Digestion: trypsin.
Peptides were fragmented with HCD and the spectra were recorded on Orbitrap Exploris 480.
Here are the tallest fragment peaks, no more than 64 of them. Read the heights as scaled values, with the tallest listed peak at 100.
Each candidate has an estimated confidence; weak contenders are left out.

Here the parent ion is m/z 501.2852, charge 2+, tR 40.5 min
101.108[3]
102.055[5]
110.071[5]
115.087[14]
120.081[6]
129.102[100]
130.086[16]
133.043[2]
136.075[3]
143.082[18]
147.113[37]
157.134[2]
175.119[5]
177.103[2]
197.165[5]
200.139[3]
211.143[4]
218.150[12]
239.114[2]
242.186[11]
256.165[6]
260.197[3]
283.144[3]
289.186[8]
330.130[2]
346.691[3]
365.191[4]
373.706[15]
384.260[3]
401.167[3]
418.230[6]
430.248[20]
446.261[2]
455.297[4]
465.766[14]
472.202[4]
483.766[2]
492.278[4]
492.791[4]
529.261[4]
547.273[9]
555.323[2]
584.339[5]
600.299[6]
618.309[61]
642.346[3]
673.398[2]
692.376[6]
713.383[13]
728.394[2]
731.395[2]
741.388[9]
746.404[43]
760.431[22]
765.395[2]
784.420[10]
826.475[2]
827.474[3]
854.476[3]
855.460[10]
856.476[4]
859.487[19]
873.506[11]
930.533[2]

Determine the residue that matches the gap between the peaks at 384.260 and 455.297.
The interval measures 71.037 and matches alanine (A), residue mass 71.037.

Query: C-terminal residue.
K, that is, lysine.

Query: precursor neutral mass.
In daltons, 1000.556, from (m/z − 1.00728) × 2.

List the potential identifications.
AAKLAEAEAK
Conf.: 95%
Competing matches: none

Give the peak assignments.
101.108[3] immonium K
102.055[5] immonium E
110.071[5] n/a
115.087[14] a2
120.081[6] n/a
129.102[100] y1-18
130.086[16] y1-17
133.043[2] n/a
136.075[3] n/a
143.082[18] b2
147.113[37] y1
157.134[2] n/a
175.119[5] n/a
177.103[2] n/a
197.165[5] n/a
200.139[3] y2-18
211.143[4] n/a
218.150[12] y2
239.114[2] n/a
242.186[11] KL internal
256.165[6] n/a
260.197[3] n/a
283.144[3] n/a
289.186[8] n/a
330.130[2] EAE internal
346.691[3] n/a
365.191[4] n/a
373.706[15] n/a
384.260[3] b4
401.167[3] AEAE internal
418.230[6] y4
430.248[20] y8^2
446.261[2] n/a
455.297[4] b5
465.766[14] y9^2
472.202[4] n/a
483.766[2] n/a
492.278[4] prec-18^2
492.791[4] n/a
529.261[4] y5-18
547.273[9] y5
555.323[2] n/a
584.339[5] b6
600.299[6] y6-18
618.309[61] y6
642.346[3] n/a
673.398[2] n/a
692.376[6] n/a
713.383[13] y7-18
728.394[2] n/a
731.395[2] y7
741.388[9] n/a
746.404[43] n/a
760.431[22] n/a
765.395[2] n/a
784.420[10] b8
826.475[2] n/a
827.474[3] n/a
854.476[3] n/a
855.460[10] b9
856.476[4] n/a
859.487[19] y8
873.506[11] n/a
930.533[2] y9

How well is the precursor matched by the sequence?
We calculate m/z 501.2849, so the error is +0.5 ppm.

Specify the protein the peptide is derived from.
Uncharacterized protein (CHLRE_12g522000v5, A0A2K3D457, Chlamydomonas reinhardtii), residues 219 to 228.

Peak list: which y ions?
y1, y2, y4, y5, y6, y7, y8 and y9.